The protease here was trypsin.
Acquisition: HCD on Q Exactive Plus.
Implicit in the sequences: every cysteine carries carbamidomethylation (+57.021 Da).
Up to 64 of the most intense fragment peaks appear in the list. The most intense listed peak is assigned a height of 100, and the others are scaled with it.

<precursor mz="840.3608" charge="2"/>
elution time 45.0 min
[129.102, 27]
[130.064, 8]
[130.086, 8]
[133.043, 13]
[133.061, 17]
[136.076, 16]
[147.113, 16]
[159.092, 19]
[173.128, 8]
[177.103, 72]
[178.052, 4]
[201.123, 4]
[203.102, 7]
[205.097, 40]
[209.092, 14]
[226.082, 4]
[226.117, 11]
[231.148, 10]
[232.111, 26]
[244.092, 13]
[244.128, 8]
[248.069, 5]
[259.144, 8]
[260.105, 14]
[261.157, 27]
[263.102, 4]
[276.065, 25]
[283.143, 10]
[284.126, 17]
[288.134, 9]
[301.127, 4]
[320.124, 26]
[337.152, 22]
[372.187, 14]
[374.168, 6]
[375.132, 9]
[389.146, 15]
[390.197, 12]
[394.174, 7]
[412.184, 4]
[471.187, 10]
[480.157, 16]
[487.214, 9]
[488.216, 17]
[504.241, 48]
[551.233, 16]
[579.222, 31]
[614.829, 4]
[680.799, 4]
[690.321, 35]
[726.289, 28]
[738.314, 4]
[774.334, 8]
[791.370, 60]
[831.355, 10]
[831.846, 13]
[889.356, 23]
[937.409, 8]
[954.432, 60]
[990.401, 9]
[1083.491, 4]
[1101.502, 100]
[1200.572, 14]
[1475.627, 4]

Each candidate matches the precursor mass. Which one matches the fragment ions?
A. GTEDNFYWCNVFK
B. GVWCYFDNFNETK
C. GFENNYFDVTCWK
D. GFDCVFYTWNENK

GFDCVFYTWNENK (D). Matched b and y ions stand at 1 for A, 1 for B, 4 for C and 19 for D.

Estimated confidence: 99%
Peak identities:
- 147.113: y1
- 261.157: y2
- 390.197: y3
- 504.241: y4
- 690.321: y5
- 791.370: y6
- 954.432: y7
- 1101.502: y8
- 1200.572: y9
- 680.799: y10++
- 1475.627: y11
- 738.314: y11++
- 205.097: b2
- 320.124: b3
- 480.157: b4
- 579.222: b5
- 726.289: b6
- 889.356: b7
- 990.401: b8
- 129.102: y1-H2O
- 130.086: y1-NH3
- 244.128: y2-NH3
- 372.187: y3-H2O
- 487.214: y4-NH3
- 774.334: y6-NH3
- 937.409: y7-NH3
- 1083.491: y8-H2O
- 177.103: a2
- 831.355: precursor-H2O++
- 831.846: precursor-NH3++
- 226.082: int NE-H2O
- 232.111: int CV-CO
- 244.092: int NE
- 248.069: int DC-CO
- 260.105: int CV
- 263.102: int FD
- 276.065: int DC
- 288.134: int TW
- 301.127: int WN
- 375.132: int DCV
- 394.174: int FYT-H2O
- 412.184: int FYT
- 133.043: C(cam) immonium
- 136.076: Y immonium
- 159.092: W immonium